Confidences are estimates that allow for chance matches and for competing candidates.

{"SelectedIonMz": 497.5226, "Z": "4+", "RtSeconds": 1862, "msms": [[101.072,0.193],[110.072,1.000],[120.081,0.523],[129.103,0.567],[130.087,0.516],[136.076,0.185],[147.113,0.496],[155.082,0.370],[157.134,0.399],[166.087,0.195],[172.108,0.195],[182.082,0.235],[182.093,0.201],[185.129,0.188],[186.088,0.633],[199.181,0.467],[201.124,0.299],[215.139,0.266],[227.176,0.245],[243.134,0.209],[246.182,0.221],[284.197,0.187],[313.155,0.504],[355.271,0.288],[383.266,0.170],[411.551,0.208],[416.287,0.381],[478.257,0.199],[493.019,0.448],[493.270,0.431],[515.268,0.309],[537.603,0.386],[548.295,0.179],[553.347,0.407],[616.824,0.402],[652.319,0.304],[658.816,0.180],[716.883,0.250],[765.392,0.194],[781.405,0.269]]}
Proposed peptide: QALLESLHDGQELHGIVK
Confidence: probable
Chemical formula: C87H143N25O28
Precursor mass error: +3.9 ppm
Backbone bonds with an ion: 8 of 17
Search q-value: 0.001
Peaks accounted for: 101.072 is a1+, 110.072 is Imm-H, 129.103 is y1-H2O+, 130.087 is y1-NH3+, 147.113 is y1+, 157.134 is internal-AL-CO, 172.108 is a2+, 182.093 is b2-H2O+, 185.129 is internal-AL, 186.088 is internal-GQ, 199.181 is internal-LL-CO, 201.124 is internal-SL, 215.139 is internal-LE-CO, 227.176 is internal-LL, 243.134 is internal-LE, 246.182 is y2+, 411.551 is y11+++, 416.287 is y4+, 478.257 is y13+++, 493.019 is p-H2O++++, 493.270 is p-NH3++++, 548.295 is y10++, 553.347 is y5+, 616.824 is y11++, 652.319 is b12-H2O++, 716.883 is y13++, 781.405 is y14++

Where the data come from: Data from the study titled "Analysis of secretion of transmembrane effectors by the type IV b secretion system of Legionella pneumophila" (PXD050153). The sample was taken from Legionella pneumophila. Enzyme used for proteolysis: trypsin. For these measurements the instrument was Q Exactive and fragmentation was done by HCD.